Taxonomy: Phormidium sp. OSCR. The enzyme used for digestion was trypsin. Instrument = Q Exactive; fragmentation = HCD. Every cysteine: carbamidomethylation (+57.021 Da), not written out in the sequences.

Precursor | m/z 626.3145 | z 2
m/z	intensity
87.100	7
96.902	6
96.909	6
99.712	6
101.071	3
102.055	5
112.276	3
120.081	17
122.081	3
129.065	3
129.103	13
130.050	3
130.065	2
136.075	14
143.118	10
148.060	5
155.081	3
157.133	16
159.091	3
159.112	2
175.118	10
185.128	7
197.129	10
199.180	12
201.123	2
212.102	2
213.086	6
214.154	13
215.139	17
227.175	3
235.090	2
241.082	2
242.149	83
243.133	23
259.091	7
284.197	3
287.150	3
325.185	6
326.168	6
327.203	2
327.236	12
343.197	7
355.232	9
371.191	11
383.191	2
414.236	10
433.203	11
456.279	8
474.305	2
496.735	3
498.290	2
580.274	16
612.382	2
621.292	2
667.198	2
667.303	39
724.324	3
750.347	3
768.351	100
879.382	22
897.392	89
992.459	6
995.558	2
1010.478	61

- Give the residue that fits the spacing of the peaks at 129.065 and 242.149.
  For a gap of 113.084, the match is leucine or isoleucine (L/I), with residue mass 113.084.

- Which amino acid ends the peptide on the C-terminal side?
  E, glutamate.

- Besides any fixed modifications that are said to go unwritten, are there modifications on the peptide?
  No reportable modification.

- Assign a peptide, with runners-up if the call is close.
  AGILETSFREE - firm

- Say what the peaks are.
  101.071  a2
102.055  immonium E
120.081  immonium F
129.065  b2
130.050  y1-H2O
148.060  y1
199.180  int IL-CO
214.154  a3
215.139  int LE-CO
227.175  int IL
242.149  b3
243.133  int LE
259.091  y2-H2O
284.197  int GIL
327.236  a4
355.232  b4
433.203  y3
496.735  y8-H2O++
580.274  y4
667.303  y5
750.347  y6-H2O
768.351  y6
879.382  y7-H2O
897.392  y7
992.459  y8-H2O
1010.478  y8

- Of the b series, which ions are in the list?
  b2, b3 and b4.

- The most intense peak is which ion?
  m/z: 768.351 | Ion: y6 | Description: the last 6 residues (TSFREE), charge 1+